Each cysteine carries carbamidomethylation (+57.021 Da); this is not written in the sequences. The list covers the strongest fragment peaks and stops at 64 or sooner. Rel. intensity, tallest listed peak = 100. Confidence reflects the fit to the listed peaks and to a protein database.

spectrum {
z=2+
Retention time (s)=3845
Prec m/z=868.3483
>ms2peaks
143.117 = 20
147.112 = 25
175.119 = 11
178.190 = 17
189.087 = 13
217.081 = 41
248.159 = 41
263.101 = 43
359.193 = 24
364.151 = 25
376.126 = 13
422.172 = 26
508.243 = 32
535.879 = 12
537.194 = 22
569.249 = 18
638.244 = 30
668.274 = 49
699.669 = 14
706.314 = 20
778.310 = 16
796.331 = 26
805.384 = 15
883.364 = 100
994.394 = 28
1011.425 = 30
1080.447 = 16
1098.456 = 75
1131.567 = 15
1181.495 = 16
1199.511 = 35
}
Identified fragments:
y1 +K 147.112
y2 +T 248.159
y4 +ME 508.243
y5 +C 668.274
y6 +Q 796.331
y7 +S 883.364
y8 +Q 1011.425
y9 +S 1098.456
y10 +T 1199.511
b3 +(-17.03)-QYF 422.172
b4 +D 537.194
b5 +T 638.244
y3-18 359.193
y6-18 778.310
y8-17 994.394
y9-18 1080.447
y10-18 1181.495
TS internal 189.087
DT internal 217.081
FD internal 263.101
FDT internal 364.151
SQC internal 376.126
Putative IDs:
1. (-17.03)-QYFDTSQSQCMETK (confident, 99%)
Molecular formula: C72H106N18O28S2; Theoretical neutral mass: 1734.6865 Da; Precursor error: -2.6 ppm; Intensity explained: 84%; Backbone bonds with an ion: 10 of 13; Observed mass: 1734.682 Da; Residues the ladder does not order: Q1-F3, M11-E12

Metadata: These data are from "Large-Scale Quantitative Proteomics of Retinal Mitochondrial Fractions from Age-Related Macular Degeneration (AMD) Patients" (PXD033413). The sample was prepared from Homo sapiens. Protein digestion was performed with trypsin. Which instrument? Orbitrap Fusion Lumos.